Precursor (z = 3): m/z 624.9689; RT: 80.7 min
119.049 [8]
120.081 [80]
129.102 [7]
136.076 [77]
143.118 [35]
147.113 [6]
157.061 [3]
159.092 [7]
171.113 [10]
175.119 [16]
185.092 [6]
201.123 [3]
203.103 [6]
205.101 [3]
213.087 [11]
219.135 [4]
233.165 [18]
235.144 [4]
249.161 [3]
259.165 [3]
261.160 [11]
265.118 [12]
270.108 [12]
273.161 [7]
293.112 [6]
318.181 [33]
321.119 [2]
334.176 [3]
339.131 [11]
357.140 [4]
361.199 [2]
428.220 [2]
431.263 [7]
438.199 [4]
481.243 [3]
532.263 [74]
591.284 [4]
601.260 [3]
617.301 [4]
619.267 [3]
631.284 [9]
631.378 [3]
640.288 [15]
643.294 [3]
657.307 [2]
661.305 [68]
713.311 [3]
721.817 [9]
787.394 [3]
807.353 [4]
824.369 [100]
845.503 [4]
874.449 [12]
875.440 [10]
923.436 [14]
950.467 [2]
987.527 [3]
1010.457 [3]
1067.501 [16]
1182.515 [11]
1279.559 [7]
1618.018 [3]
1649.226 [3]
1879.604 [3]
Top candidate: GIFIYPDGSVYEGNWR
Assignment confidence: very strong
PTMs: none | Precursor mass error: +0.3 ppm | Protein: AT19426p (Rsph1, Q9VK29) | Order taken from the database: G1-I2, G13-N14
Assigned peaks: {"824.369": "y6", "120.081": "Imm-F", "136.076": "Imm-Y", "532.263": "y4", "661.305": "y5", "143.118": "a2", "318.181": "b3", "233.165": "int. IF-CO", "175.119": "y1", "1067.501": "y9", "640.288": "y11++", "923.436": "y7", "265.118": "int. YE-CO", "270.108": "int. PDG", "213.087": "int. PD", "1182.515": "y10", "261.160": "int. IF", "171.113": "b2", "721.817": "y12++", "631.284": "y11-H2O++", "159.092": "Imm-W", "431.263": "b4", "1279.559": "y11", "293.112": "int. YE", "185.092": "int. PD-CO", "357.140": "int. PDGS", "713.311": "y12-NH3++", "643.294": "y5-H2O", "1010.457": "y8", "950.467": "b9", "361.199": "y2"}

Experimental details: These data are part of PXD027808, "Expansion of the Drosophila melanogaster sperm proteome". The specimen is from Drosophila melanogaster. Recorded for this sample: strain: w1118; material: sperm from seminal vesicles; time: 7 days old; medium: cornmeal medium. Digestion: trypsin. The data come from Q Exactive.